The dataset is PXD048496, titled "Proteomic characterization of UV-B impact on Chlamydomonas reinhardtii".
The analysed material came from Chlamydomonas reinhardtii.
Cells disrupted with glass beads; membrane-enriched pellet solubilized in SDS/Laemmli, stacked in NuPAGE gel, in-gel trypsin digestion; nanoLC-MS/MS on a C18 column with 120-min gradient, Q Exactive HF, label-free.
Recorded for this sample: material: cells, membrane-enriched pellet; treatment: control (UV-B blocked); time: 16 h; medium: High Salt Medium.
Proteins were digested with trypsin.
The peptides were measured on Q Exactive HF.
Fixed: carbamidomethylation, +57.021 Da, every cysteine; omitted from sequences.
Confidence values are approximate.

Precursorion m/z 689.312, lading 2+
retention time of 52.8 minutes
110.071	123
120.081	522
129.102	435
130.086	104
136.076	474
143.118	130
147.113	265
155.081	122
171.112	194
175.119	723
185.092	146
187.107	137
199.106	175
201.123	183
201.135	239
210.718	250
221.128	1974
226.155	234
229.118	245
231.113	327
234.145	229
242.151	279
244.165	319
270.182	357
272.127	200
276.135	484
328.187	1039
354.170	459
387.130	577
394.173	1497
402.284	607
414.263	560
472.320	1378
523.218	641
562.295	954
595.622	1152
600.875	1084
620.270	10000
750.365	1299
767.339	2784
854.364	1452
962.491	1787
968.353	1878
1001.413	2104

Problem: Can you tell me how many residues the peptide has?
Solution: A total of 11 residues.

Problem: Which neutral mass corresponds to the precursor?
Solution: 1376.609 Da, where the mass equals 2 times (m/z − 1.00728).

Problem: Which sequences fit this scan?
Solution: TFQFSFPECSK
How sure: 99%

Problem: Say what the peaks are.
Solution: 147.113 (y1), 234.145 (y2), 394.173 (y3), 523.218 (y4), 620.270 (y5), 767.339 (y6), 854.364 (y7), 129.102 (y1-H2O), 130.086 (y1-NH3), 231.113 (b2-H2O), 221.128 (a2), 276.135 (internal-FQ), 387.130 (internal-PEC), 120.081 (imm F)

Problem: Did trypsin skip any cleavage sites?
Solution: None were missed.

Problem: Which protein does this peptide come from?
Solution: ABC transporter domain-containing protein (CHLRE_11g467781v5, A0A2K3D802), residues 362 to 372.

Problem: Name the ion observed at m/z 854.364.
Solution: m/z 854.364, ion y7, the last 7 residues (SFPECSK), charge 1+.

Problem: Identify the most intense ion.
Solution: Identity of m/z 620.270: y5 - the last 5 residues (PECSK), charge 1+.